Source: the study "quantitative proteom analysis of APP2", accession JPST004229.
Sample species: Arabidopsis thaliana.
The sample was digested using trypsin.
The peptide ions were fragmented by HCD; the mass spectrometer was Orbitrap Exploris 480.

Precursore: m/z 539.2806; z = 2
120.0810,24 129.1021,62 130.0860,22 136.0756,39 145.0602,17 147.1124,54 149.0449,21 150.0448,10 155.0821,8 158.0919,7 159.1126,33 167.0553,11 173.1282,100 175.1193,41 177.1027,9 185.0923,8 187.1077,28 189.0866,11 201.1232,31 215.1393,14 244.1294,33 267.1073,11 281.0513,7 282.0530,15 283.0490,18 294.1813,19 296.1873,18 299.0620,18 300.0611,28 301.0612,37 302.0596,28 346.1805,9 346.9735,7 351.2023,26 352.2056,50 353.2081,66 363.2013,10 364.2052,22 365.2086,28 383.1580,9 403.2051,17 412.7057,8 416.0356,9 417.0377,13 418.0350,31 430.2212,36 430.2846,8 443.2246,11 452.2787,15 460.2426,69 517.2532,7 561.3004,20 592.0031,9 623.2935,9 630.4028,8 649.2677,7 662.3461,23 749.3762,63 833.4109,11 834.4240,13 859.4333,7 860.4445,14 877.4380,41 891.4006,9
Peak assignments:
| m/z | ion |
|---|---|
| 158.0919 | y1-NH3 |
| 173.1282 | a2 |
| 175.1193 | y1 |
| 201.1232 | b2 |
| 363.2013 | y3 |
| 430.2212 | y8-H2O 2+ |
| 443.2246 | y4-NH3 |
| 460.2426 | y4 |
| 517.2532 | b5 |
| 561.3004 | y5 |
| 662.3461 | y6 |
| 749.3762 | y7 |
| 859.4333 | y8-H2O |
| 877.4380 | y8 |
Assignment: SLQSTTPSTR
Certainty: 0.99
Mods: none
Error: +0.4 ppm
Matched intensity: 32%
Bond coverage: 7 of 9
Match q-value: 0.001
Specificity: one end was not made by the enzyme